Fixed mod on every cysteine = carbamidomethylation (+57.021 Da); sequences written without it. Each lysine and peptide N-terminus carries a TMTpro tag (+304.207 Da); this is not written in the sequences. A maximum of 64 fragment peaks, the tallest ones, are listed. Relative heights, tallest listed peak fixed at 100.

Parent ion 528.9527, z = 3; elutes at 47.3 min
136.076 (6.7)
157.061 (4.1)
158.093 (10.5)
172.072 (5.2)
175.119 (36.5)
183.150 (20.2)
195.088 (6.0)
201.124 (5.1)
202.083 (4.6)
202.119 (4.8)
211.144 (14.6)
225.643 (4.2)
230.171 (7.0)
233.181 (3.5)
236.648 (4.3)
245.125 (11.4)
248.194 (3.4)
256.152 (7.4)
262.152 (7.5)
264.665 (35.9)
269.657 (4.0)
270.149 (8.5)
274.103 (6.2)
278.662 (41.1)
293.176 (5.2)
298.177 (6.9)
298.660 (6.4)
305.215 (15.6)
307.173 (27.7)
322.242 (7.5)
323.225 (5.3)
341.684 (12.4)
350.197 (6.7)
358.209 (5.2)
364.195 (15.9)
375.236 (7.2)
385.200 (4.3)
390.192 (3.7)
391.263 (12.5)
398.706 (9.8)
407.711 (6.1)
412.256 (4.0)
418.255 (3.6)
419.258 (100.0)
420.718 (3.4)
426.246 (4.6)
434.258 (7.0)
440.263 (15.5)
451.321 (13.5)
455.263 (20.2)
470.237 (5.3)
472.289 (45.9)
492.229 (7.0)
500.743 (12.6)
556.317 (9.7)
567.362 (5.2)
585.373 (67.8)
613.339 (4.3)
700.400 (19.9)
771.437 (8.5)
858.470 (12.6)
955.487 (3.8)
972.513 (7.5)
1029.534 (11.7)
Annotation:
175.119: y1 +R
262.152: y2 +S
375.236: y3 +L
472.289: y4 +P
236.648: y4++
585.373: y5 +L
700.400: y6 +D
771.437: y7 +A
858.470: y8 +S
972.513: y9 +N
1029.534: y10 +G
419.258: b1 +N
556.317: b2 +H
278.662: b2++
613.339: b3 +G
307.173: b3++
364.195: b4++ +N
407.711: b5++ +S
500.743: b7++ +AD
158.093: y1-NH3
245.125: y2-NH3
358.209: y3-NH3
455.263: y4-NH3
567.362: y5-H2O
955.487: y9-NH3
269.657: b2-H2O++
270.149: b2-NH3++
298.660: b3-NH3++
398.706: b5-H2O++
492.229: b7-NH3++
391.263: a1
172.072: GN internal
183.150: LP-CO internal
195.088: HG internal
201.124: LS internal
202.083: NS internal
211.144: LP internal
274.103: SAD internal
298.177: PLS internal
305.215: intact tag
Plausible peptides:
#1 NHGNSADLPLSR - 99%
Modified residues: only the fixed ones
Formula: C60[13C]7H110N20[15N]2O22
Monoisotopic mass: 1583.8341 Da
Precursor error: +1.4 ppm
Explained intensity: 78%
Bond coverage: 11 of 11
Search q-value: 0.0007
Neutral mass: 1583.836 Da
Residues whose order the peaks leave open: none

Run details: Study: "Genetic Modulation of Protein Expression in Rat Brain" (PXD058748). Derived from Rattus norvegicus. The sample: material: whole brain. Protein cleavage by trypsin. Instrument: Orbitrap Fusion (fragmentation by HCD).